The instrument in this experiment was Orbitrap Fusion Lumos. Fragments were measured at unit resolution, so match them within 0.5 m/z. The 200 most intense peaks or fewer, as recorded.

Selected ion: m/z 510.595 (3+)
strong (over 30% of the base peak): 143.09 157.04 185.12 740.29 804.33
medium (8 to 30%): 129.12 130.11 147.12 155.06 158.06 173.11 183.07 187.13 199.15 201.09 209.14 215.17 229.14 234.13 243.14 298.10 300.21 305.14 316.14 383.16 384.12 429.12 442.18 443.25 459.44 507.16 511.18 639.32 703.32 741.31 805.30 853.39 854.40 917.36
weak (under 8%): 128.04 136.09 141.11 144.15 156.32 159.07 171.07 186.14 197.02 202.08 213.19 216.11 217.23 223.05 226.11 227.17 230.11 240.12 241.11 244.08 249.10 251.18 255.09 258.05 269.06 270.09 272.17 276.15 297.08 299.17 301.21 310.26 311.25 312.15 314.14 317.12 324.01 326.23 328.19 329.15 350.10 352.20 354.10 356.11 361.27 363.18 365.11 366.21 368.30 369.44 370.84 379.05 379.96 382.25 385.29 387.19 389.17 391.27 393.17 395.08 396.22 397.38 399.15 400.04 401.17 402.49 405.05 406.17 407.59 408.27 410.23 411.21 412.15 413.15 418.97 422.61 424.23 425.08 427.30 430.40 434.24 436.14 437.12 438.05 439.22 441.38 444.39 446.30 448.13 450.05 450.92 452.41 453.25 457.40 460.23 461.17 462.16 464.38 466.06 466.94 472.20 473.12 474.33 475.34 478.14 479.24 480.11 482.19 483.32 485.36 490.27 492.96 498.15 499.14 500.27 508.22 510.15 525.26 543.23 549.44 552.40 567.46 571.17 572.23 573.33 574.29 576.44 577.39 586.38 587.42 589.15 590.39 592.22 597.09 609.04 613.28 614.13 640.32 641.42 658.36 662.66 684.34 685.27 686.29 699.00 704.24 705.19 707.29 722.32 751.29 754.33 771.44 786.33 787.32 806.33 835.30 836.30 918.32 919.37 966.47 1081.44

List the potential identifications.
ALEADLLTNM[Oxidation]HASK
Confidence: 0.99
Also possible: -

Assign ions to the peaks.
y1-H2O+ (129.12) | y1+ (147.12) | a2+ (157.04) | b2+ (185.12) | y2+ (234.13) | y3+ (305.14) | b3+ (314.14) | y4+ (442.18) | y8++ (459.44) | b5+ (500.27) | y6+ (703.32) | y6+ isotope (704.24) | y7+ (804.33) | y7+ isotope (805.30) | y8+ (917.36) | y8+ isotope (918.32)

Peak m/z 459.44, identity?
That's y8++ at m/z 459.44, in other words the last 8 residues (LTNMHASK), charge 2+.

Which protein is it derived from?
Neurotensin/neuromedin N (Nts, P20068), residues 31 to 44.

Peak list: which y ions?
y1, y2, y3, y4, y6, y7 and y8.

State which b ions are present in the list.
b2, b3 and b5.